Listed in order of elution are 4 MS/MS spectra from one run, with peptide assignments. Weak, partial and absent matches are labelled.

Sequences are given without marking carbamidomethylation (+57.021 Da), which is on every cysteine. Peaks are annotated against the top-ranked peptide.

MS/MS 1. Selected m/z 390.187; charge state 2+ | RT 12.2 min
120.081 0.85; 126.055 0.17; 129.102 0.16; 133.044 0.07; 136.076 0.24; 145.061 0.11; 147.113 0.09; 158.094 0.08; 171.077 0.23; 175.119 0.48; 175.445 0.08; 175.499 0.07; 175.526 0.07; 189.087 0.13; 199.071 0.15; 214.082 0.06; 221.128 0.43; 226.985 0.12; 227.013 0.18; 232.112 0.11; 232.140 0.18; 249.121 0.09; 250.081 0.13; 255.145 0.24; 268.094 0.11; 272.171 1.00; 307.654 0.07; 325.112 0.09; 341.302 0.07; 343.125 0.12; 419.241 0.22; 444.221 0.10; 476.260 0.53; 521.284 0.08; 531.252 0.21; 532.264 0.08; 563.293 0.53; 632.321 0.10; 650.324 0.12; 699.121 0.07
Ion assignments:
ion	m/z
y1 +R	175.12
y2 +P	272.17
y3 +F	419.24
y4 +G	476.26
y5 +S	563.29
y6 +S	650.32
y1-NH3	158.09
y2-NH3	255.15
y6-H2O	632.32
b2-H2O	199.07
b4-H2O	343.13
a2	189.09
internal SG	145.06
F immonium	120.08
First choice: ESSGFPR
Conf.: high
Lower-ranked matches: none
Explained intensity: 58%
Source protein: Arachidonate 12-lipoxygenase, 12R-type (ALOX12B, O75342)

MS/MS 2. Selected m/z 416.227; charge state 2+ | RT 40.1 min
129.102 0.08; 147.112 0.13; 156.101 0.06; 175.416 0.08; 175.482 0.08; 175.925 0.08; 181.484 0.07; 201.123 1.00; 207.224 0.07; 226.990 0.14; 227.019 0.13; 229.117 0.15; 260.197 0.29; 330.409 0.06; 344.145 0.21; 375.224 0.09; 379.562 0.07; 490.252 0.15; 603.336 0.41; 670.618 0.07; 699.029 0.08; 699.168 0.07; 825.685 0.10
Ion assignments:
ion	m/z
y1 +K	147.11
y2 +L	260.20
y3 +D	375.22
y4 +D	490.25
y5 +I	603.34
b2 +DL	229.12
y1-H2O	129.10
a2	201.12
internal IDD	344.15
First choice: DLIDDLK
Conf.: low
Lower-ranked matches: DLLDDLK (low)

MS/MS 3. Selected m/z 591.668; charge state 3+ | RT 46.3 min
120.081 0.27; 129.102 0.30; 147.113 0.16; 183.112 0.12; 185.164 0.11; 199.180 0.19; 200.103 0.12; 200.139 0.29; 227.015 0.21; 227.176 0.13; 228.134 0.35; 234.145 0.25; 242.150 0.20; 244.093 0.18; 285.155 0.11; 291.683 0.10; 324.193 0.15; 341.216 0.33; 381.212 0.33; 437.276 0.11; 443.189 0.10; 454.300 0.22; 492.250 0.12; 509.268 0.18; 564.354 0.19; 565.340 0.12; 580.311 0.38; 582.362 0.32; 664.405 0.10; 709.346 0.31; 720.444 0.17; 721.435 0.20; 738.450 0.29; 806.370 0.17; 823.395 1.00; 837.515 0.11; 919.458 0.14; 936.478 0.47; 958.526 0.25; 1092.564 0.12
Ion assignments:
ion	m/z
y1 +K	147.11
y2 +S	234.15
y3 +F	381.21
y4 +Q	509.27
y5 +A	580.31
y6 +E	709.35
y7 +N	823.40
y8 +I	936.48
y10 +GV	1092.56
b2 +QV	228.13
b3 +I	341.22
b4 +L	454.30
b5 +Q	582.36
b7 +VG	738.45
b8 +V	837.52
y1-H2O	129.10
y4-NH3	492.25
y7-NH3	806.37
y8-NH3	919.46
b3-NH3	324.19
b4-NH3	437.28
b5-H2O	564.35
b5-NH3	565.34
b6-NH3	664.41
b7-H2O	720.44
b7-NH3	721.44
a2	200.14
internal IL-CO	199.18
internal AQ	200.10
internal IL	227.18
internal LQ	242.15
internal NE	244.09
internal QVG	285.16
internal NEAQ	443.19
F immonium	120.08
First choice: QVILQVGVINEAQFSK
Conf.: high
Lower-ranked matches: none
Explained intensity: 91%
Source protein: Desmocollin-1 (DSC1, Q08554)

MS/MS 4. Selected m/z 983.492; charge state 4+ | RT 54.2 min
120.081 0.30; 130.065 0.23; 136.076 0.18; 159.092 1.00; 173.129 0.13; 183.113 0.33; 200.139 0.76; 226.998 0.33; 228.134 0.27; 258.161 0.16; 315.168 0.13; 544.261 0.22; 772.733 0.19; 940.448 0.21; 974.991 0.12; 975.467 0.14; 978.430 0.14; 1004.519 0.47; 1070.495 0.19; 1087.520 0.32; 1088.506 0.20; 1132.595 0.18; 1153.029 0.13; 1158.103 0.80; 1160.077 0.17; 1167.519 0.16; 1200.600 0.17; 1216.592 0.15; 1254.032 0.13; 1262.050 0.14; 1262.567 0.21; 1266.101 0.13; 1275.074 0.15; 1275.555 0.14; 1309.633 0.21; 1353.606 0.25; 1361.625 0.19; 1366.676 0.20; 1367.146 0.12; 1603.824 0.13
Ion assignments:
ion	m/z
y8	1004.52
y9 +K	1132.60
y20++	1158.10
y23++ +STD	1309.63
b9	940.45
b10 +F	1087.52
b11 +I	1200.60
b10-NH3	1070.50
F immonium	120.08
Y immonium	136.08
First choice: ILQGNENGNFIISTDPNTNEGVLCVVKPLNYEVNR
Conf.: low
Lower-ranked matches: none

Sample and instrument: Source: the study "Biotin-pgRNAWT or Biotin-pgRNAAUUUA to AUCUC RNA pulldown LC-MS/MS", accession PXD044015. The analysed material came from Homo sapiens. Conditions of this sample: material: cell lysate; extract: RNA pulldown eluate (biotinylated pgRNA bait). The proteins underwent trypsin digestion. The spectra come from Orbitrap Exploris 480, and fragmentation was by HCD.